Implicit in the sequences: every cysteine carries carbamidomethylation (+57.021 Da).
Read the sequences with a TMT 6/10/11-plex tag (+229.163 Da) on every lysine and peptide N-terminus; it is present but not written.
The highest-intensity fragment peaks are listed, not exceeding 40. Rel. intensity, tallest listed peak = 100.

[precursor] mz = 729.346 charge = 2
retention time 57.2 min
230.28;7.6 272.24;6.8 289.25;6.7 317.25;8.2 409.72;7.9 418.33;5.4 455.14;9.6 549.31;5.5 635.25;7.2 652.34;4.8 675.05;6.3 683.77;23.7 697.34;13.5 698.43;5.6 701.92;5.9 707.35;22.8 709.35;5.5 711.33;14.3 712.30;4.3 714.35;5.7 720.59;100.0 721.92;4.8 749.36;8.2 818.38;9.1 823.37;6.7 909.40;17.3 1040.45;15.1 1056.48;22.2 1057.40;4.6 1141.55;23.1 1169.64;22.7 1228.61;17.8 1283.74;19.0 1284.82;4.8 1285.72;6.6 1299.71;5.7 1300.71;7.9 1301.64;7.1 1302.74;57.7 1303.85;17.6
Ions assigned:
549.31,y4
709.35,y5
823.37,y6
1040.45,y8
1141.55,y9
317.25,b1
418.33,b2
635.25,b4
749.36,b5
909.40,b6
1056.48,b7
1169.64,b8
1283.74,b9
272.24,y2-NH3
720.59,precursor-H2O^2+
1057.40,b7 isotope
1284.82,b9 isotope
Putative IDs:
* STGCNCFINR - 99%
PTMs: only the fixed ones; Formula: C56[13C]4H97N18[15N]O19S2; Calculated monoisotopic mass: 1456.6754 Da; Explained intensity: 51%; Bond coverage: 8 of 9; Species: Paratrimastix pyriformis; Observed mass: 1456.677 Da; Peptide ends: one end was not made by the enzyme; Order not fixed by the main ion series: G3-C4

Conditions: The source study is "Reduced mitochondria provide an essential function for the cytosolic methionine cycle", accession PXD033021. The sample is from Paratrimastix pyriformis. The digest was prepared with trypsin. Spectra were acquired by CID fragmentation; the instrument was Orbitrap Fusion. Fragment m/z values are accurate only to about 0.5.